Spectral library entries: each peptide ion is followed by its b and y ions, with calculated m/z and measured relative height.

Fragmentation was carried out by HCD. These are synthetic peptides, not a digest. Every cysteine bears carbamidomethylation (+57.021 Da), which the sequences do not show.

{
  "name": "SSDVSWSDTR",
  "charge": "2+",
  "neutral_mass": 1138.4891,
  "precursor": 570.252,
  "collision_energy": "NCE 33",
  "mz_array": [175.071, 175.119, 276.167, 290.098, 391.194, 478.226, 664.305, 751.337, 850.405, 965.432, 1052.464],
  "intensity_array": [11, 28, 42, 49, 4, 25, 34, 100, 20, 20, 3],
  "label": ["b2", "y1", "y2", "b3", "y3", "y4", "y5", "y6", "y7", "y8", "y9"]
}

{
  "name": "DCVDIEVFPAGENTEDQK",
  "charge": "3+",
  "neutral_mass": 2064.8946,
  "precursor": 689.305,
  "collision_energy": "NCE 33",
  "mz_array": [147.113, 275.171, 276.065, 375.133, 390.198, 490.160, 519.241, 544.746, 603.244, 618.281, 620.289, 732.287, 734.332, 831.355, 863.374, 920.396, 991.433, 1088.485, 1235.554],
  "intensity_array": [18, 18, 31, 22, 14, 36, 10, 67, 17, 9, 12, 34, 16, 24, 8, 48, 49, 100, 7],
  "label": ["y1", "y2", "b2", "b3", "y3", "b4", "y4", "y10++", "b5", "y11++", "y5", "b6", "y6", "b7", "y7", "y8", "y9", "y10", "y11"]
}

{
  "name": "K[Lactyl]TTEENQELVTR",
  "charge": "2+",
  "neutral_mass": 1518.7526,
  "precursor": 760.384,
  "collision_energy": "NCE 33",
  "mz_array": [175.119, 276.167, 302.171, 375.235, 403.219, 488.319, 532.261, 617.362, 661.304, 745.420, 775.347, 859.463, 988.506, 1117.548, 1218.596, 1319.644],
  "intensity_array": [33, 22, 31, 20, 14, 15, 5, 15, 1, 15, 2, 41, 44, 37, 100, 37],
  "label": ["y1", "y2", "b2", "y3", "b3", "y4", "b4", "y5", "b5", "y6", "b6", "y7", "y8", "y9", "y10", "y11"]
}

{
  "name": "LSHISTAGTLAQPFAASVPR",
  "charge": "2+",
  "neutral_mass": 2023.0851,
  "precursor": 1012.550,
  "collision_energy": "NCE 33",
  "mz_array": [175.119, 272.172, 338.182, 451.266, 844.468, 972.526, 1043.563, 1156.647, 1180.632, 1257.695, 1314.716, 1385.754, 1486.801, 1573.833],
  "intensity_array": [26, 9, 100, 20, 36, 20, 27, 16, 14, 11, 28, 25, 20, 74],
  "label": ["y1", "y2", "b3", "b4", "y8", "y9", "y10", "y11", "b12", "y12", "y13", "y14", "y15", "y16"]
}

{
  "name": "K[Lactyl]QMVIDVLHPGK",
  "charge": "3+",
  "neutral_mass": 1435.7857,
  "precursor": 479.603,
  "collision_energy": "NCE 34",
  "mz_array": [147.113, 204.134, 219.627, 276.169, 301.187, 325.703, 329.182, 383.216, 438.246, 439.758, 460.222, 551.330, 559.291, 650.398, 672.375, 765.425, 787.402, 878.509, 886.470, 977.578],
  "intensity_array": [9, 14, 4, 3, 100, 2, 61, 4, 26, 3, 66, 19, 37, 16, 4, 45, 10, 19, 3, 5],
  "label": ["y1", "y2", "y4++", "y5++", "y3", "y6++", "b2", "y7++", "y4", "y8++", "b3", "y5", "b4", "y6", "b5", "y7", "b6", "y8", "b7", "y9"]
}

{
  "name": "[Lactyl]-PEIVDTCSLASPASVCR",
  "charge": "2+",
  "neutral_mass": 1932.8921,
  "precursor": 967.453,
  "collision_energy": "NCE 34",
  "mz_array": [170.081, 175.119, 299.124, 412.208, 511.276, 727.351, 1423.630],
  "intensity_array": [36, 57, 100, 99, 35, 20, 12],
  "label": ["b1", "y1", "b2", "b3", "b4", "b6", "y13"]
}

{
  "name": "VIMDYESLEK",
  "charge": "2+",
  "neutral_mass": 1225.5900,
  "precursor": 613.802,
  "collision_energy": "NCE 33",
  "mz_array": [147.113, 213.160, 276.155, 389.239, 476.271, 605.314, 768.377, 883.404, 1014.445, 1080.492, 1127.529],
  "intensity_array": [13, 32, 9, 9, 25, 10, 29, 40, 100, 3, 13],
  "label": ["y1", "b2", "y2", "y3", "y4", "y5", "y6", "y7", "y8", "b9", "y9"]
}

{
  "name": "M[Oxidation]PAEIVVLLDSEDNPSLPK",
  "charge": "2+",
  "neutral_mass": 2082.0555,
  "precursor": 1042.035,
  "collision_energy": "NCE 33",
  "mz_array": [147.113, 244.166, 245.095, 316.133, 445.175, 541.334, 558.259, 655.377, 657.328, 756.396, 986.479, 1101.506, 1214.590, 1327.674, 1426.742],
  "intensity_array": [26, 80, 56, 35, 100, 61, 62, 29, 48, 18, 31, 26, 28, 32, 24],
  "label": ["y1", "y2", "b2", "b3", "b4", "y5", "b5", "y6", "b6", "b7", "y9", "y10", "y11", "y12", "y13"]
}